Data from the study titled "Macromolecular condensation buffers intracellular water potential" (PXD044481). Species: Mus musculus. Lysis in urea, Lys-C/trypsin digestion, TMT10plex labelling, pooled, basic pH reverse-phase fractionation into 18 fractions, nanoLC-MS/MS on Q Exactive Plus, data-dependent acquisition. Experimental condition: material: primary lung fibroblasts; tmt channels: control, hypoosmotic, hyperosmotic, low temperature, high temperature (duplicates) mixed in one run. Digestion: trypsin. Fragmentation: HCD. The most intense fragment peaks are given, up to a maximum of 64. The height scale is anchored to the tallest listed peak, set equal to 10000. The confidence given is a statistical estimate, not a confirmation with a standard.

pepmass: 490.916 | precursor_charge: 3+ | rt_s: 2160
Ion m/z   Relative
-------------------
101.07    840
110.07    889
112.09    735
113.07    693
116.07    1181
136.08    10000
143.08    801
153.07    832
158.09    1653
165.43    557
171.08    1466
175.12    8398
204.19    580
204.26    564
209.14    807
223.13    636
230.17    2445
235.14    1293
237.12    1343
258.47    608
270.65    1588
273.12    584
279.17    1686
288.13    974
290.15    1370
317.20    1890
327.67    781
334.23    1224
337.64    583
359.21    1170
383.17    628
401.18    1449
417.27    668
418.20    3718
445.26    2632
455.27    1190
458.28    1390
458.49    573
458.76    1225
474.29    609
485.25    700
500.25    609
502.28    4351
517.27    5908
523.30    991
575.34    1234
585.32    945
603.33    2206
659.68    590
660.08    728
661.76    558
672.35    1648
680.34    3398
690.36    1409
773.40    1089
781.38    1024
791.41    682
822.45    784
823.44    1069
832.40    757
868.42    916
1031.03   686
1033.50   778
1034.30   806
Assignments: 175.12 y_1 | 290.15 y_2 | 418.20 y_3 | 517.27 y_4 | 680.34 y_5 | 781.38 y_6 | 868.42 y_7 | 317.20 b_1 | 445.26 b_2 | 502.28 b_3 | 603.33 b_4 | 690.36 b_5 | 791.41 b_6 | 158.09 y_1-17 | 273.12 y_2-17 | 401.18 y_3-17 | 500.25 y_4-17 | 485.25 b_3-17 | 585.32 b_4-18 | 672.35 b_5-18 | 773.40 b_6-18 | 417.27 a_2 | 474.29 a_3 | 575.34 a_4 | 101.07 imm Q | 112.09 imm R-17 | 136.08 imm Y | 230.17 tag ion
Match: [+229.1629]-SQGTSTYVQDR
Estimated confidence: 0.99
Modifications: a TMT 6/10/11-plex tag on the N-terminus
Monoisotopic mass: 1469.7313 Da
Measured neutral mass: 1469.726 Da
Residues the ladder does not order: none